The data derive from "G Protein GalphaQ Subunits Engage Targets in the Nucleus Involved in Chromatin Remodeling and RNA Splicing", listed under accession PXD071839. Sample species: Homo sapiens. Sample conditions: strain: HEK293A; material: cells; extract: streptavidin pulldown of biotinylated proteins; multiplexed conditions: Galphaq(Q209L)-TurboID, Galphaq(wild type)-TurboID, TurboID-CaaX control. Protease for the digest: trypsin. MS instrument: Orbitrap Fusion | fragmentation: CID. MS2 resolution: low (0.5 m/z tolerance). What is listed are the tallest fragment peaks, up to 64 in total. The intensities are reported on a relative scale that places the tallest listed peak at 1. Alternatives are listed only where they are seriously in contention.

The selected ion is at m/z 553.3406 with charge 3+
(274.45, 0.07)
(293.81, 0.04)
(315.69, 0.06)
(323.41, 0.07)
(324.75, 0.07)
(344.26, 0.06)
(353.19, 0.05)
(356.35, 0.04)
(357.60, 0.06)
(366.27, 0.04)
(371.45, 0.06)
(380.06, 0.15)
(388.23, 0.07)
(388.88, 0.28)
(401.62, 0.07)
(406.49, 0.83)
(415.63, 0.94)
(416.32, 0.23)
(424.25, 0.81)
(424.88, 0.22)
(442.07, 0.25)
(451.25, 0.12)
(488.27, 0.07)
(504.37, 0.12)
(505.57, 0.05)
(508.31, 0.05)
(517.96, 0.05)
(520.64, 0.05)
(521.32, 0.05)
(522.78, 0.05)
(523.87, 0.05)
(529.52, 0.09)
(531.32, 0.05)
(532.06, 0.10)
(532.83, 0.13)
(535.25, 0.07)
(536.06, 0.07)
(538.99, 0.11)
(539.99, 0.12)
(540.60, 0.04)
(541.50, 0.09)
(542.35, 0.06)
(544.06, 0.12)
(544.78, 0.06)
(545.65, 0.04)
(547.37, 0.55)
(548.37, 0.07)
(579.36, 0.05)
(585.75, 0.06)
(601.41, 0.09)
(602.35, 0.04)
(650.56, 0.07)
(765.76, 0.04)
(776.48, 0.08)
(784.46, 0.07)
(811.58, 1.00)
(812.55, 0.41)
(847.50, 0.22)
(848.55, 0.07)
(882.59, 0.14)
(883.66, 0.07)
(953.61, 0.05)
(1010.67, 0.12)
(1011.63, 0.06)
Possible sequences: {"NK[TMTpro]TGAAPIIDVVR": "99%"}
Formula: C67[13C]7H129N19[15N]2O21 | Precursor mass error: +9.2 ppm | Bonds covered: 7 of 12 | From protein: Large ribosomal subunit protein uL15 (RPL27A, P46776) | Precursor neutral mass: 1657.000 Da
What each peak is:
y(4)	488.27
y(5) +I	601.41
y(7) +PI	811.58
y(7)++	406.49
y(8) +A	882.59
y(8)++	442.07
y(9) +A	953.61
y(10) +G	1010.67
b(2) +NK[TMTpro]	547.37
b(3)++ +T	324.75
b(5) +GA	776.48
b(5)++	388.88
b(6) +A	847.50
b(6)++	424.25
b(8)++ +PI	529.52
b(6)-H2O++ or b(6)-NH3++	415.63
b(2) M+1	548.37
y(5) M+1	602.35
y(7) M+1	812.55
b(6) M+1	848.55
y(8) M+1	883.66
y(10) M+1	1011.63